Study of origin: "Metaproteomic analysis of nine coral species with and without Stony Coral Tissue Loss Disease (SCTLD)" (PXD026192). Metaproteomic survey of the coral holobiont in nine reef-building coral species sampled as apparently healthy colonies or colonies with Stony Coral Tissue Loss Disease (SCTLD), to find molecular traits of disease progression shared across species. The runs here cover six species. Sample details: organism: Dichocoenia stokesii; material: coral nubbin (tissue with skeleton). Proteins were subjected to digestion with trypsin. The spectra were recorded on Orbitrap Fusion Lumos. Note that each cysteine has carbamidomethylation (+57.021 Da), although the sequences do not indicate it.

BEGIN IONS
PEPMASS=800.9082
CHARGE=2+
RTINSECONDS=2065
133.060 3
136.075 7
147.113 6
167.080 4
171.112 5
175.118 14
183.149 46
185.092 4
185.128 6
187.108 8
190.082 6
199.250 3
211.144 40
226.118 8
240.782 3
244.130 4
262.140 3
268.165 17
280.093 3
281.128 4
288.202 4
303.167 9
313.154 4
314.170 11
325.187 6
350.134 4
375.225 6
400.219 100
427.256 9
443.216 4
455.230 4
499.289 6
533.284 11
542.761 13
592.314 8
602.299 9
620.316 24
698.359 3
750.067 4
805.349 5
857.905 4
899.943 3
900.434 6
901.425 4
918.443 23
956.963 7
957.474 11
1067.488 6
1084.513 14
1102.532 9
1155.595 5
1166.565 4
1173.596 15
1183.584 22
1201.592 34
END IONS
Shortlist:
  IGPQHSPSNPSVPLGGG [very high]
Mods: none
Monoisotopic mass: 1599.8005 Da
Error: +0.8 ppm
Backbone bonds with an ion: 10 of 16
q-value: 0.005
Observed mass: 1599.802 Da
Peptide ends: one end was not made by the enzyme
Residues the ladder does not order: I1-G2, Q4-H5, P7-N9, P10-S11
Identified fragments:
- 133.06: y2
- 190.08: y3
- 303.17: y4
- 400.22: y5
- 499.29: y6
- 171.11: b2
- 268.17: b3
- 533.28: b5
- 620.32: b6
- 918.44: b9
- 1102.53: b11
- 1201.59: b12
- 602.30: b6-H2O
- 900.43: b9-H2O
- 901.43: b9-NH3
- 1084.51: b11-H2O
- 542.76: b11-H2O++
- 1183.58: b12-H2O
- 1173.60: a12
- 167.08: int(SP-H2O)
- 183.15: int(PL-CO)
- 185.09: int(SP)
- 187.11: int(SV)
- 211.14: int(PL)
- 226.12: int(PQ)
- 325.19: int(PLGG)